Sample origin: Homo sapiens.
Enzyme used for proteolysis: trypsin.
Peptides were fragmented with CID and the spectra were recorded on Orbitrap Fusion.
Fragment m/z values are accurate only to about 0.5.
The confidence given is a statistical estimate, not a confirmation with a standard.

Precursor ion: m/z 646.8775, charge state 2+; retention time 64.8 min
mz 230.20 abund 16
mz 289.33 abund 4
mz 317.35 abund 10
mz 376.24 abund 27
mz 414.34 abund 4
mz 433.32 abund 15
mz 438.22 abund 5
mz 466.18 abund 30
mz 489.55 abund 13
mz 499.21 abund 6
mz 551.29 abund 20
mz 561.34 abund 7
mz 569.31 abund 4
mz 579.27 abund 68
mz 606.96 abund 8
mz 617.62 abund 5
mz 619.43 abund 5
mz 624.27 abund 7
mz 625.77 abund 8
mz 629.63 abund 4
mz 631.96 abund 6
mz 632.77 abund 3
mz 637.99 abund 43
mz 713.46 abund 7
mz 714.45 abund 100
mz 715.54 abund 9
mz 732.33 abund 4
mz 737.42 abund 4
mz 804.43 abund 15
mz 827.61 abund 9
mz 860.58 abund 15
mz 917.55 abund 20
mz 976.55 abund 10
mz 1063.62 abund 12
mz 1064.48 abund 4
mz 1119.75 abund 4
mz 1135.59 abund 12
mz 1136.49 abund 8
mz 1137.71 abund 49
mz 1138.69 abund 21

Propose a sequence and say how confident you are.
(+229.16)-SC(+45.99)LPQIK(+229.16) - firm, 99%

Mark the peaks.
ion	m/z
a1	289.33
b1	317.35
y1	376.24
y5(2+)	414.34
a2	438.22
b2	466.18
y2	489.55
a3	551.29
b3-H2O	561.34
b3	579.27
y3	617.62
parent-H2O(2+)	637.99
y4	714.45
y4+i	715.54
b5	804.43
y5	827.61
b6	917.55
y6	976.55

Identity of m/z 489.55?
The peak at m/z 489.55 is assigned to y2, which represents the last 2 residues (IK), charge 1+.

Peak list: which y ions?
y1, y2, y3, y4, y5 and y6.

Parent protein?
Copine-3 (CPNE3, O75131), residues 384 to 390.